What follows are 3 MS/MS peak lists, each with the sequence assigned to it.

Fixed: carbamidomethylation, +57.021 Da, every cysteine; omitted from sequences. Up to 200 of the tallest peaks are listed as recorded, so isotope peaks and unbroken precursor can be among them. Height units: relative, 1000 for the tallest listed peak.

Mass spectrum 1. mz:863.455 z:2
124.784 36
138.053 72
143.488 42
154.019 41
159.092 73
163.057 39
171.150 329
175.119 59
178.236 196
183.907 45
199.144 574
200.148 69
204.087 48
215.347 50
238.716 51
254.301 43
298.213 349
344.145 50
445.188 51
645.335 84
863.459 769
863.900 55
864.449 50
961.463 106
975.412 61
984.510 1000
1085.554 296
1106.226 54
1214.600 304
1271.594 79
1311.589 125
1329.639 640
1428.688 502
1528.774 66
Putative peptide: VVVVDETPLEENLNR
Confidence: confident, 99%
Formula: C74H124N20O27
Calculated mass: 1724.8945 Da
Order taken from the database: P8-E10, E11-N14
Peak annotations: 175.119 = y1 +R, 645.335 = y5, 984.510 = y8 +PLE, 1085.554 = y9 +T, 1214.600 = y10 +E, 1329.639 = y11 +D, 1428.688 = y12 +V, 199.144 = b2 +VV, 298.213 = b3 +V, 171.150 = a2, 863.459 = prec++, 344.145 = internal-VDE, 200.148 = b2 iso1

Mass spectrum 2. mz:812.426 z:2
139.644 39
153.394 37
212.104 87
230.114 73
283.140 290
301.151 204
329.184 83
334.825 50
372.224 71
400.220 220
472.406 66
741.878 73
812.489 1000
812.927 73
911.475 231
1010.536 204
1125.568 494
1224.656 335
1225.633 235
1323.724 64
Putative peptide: AASAVVDVANSHQNIK
Confidence: fairly confident, 90%
Formula: C68H114N22O24
Calculated mass: 1622.8376 Da
Order taken from the database: A1-S3, A9-K16
Peak annotations: 911.475 = y8, 1010.536 = y9 +V, 1125.568 = y10 +D, 1224.656 = y11 +V, 1323.724 = y12 +V, 230.114 = b3 +AAS, 301.151 = b4 +A, 400.220 = b5 +V, 212.104 = b3-H2O, 283.140 = b4-H2O, 372.224 = a5, 329.184 = internal-ASAV

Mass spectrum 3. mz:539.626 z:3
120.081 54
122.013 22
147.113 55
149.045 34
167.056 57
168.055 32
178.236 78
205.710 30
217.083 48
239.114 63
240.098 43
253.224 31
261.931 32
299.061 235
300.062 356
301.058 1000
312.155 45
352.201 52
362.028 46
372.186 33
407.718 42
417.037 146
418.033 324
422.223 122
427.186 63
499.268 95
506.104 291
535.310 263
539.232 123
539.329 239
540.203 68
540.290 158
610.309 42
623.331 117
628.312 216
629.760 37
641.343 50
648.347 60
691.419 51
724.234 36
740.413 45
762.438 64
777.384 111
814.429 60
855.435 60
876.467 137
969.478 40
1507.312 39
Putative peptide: HTIFEINNLLSSTK
Confidence: confident, 99%
Formula: C72H117N19O23
Calculated mass: 1615.8570 Da
Order taken from the database: S11-T13
Peak annotations: 147.113 = y1 +K, 422.223 = y4 +SST, 535.310 = y5 +L, 762.438 = y7 +NL, 876.467 = y8 +N, 740.413 = y13++, 239.114 = b2 +HT, 352.201 = b3 +I, 499.268 = b4 +F, 628.312 = b5 +E, 855.435 = b7 +IN, 969.478 = b8 +N, 610.309 = b5-H2O, 120.081 = F immonium

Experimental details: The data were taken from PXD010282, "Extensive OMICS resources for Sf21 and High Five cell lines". The study covers Spodoptera frugiperda and Trichoplusia ni. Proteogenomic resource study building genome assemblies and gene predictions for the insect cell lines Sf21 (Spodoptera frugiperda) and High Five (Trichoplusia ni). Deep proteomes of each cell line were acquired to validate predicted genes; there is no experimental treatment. Protease: trypsin. Fragments with a clear isotope pattern were recalculated as singly charged ions.